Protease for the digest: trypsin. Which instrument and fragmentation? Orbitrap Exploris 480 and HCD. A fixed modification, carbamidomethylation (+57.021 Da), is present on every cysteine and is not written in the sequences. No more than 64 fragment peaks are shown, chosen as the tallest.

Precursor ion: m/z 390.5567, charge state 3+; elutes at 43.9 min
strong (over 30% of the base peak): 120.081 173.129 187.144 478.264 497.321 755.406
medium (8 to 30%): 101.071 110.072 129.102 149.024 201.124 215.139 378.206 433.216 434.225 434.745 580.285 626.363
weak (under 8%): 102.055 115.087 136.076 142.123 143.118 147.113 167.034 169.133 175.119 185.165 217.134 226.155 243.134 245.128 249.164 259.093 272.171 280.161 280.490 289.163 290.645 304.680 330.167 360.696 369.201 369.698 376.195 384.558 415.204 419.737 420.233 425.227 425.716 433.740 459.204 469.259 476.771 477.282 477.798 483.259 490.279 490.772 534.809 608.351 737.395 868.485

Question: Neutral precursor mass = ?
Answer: Multiplying (m/z − 1.00728) by 3 gives a neutral mass of 1168.648 Da.

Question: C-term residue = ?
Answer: It is arginine (R).

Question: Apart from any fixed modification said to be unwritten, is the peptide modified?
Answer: No modifications to list.

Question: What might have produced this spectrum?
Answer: TISLEEPKPR (99%)

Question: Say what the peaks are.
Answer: 102.055 imm E; 173.129 IS-CO internal; 175.119 y1; 187.144 a2; 201.124 IS internal; 215.139 b2; 226.155 PK internal; 243.134 LE internal; 249.164 y4^2; 259.093 EE internal; 272.171 y2; 304.680 y5-H2O^2; 330.167 SLE internal; 369.201 y6-H2O^2; 378.206 y6^2; 434.745 y7^2; 469.259 y8-H2O^2; 478.264 y8^2; 497.321 y4; 534.809 y9^2; 608.351 y5-H2O; 626.363 y5; 737.395 y6-H2O; 755.406 y6; 868.485 y7

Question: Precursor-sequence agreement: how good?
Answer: The error is +2.6 ppm, given a calculated m/z of 390.5557.